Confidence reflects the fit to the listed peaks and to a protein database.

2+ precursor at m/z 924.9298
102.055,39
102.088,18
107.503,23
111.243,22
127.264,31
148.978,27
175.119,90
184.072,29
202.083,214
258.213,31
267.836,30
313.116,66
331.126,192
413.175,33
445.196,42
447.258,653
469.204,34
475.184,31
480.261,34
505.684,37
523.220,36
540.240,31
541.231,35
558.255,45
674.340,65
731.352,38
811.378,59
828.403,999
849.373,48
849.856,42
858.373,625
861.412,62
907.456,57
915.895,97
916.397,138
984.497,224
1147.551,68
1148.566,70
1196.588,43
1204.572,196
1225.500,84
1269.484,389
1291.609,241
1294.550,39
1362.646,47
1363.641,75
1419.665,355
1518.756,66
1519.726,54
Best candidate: NSEVGASGYGVPGPTWDR [0.99]
Chemical formula: C80H117N23O28; Calculated mass: 1847.8438 Da; Explained intensity: 52%; Bond coverage: 11 of 17; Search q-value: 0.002
Peaks accounted for: immonium E at 102.06 | y1 at 175.12 | b2-H2O at 184.07 | b2 at 202.08 | b3-H2O at 313.12 | b3 at 331.13 | b5-H2O at 469.20 | b6-H2O at 540.24 | b6-NH3 at 541.23 | b6 at 558.26 | y6 at 731.35 | y7-NH3 at 811.38 | y7 at 828.40 | y9 at 984.50 | y10 at 1147.55 | y11 at 1204.57 | y12 at 1291.61 | y13 at 1362.65 | y13 13C at 1363.64 | y14 at 1419.67 | y15 at 1518.76

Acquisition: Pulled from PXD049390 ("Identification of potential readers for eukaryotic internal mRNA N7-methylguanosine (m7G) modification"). Source organism: Homo sapiens. Recorded for this sample: strain: HepG2; material: cell lysate; extract: biotinylated RNA probe streptavidin pull-down; fraction: gel band 02. Enzymatic digestion was performed using trypsin. Spectra were acquired on Orbitrap Fusion Lumos.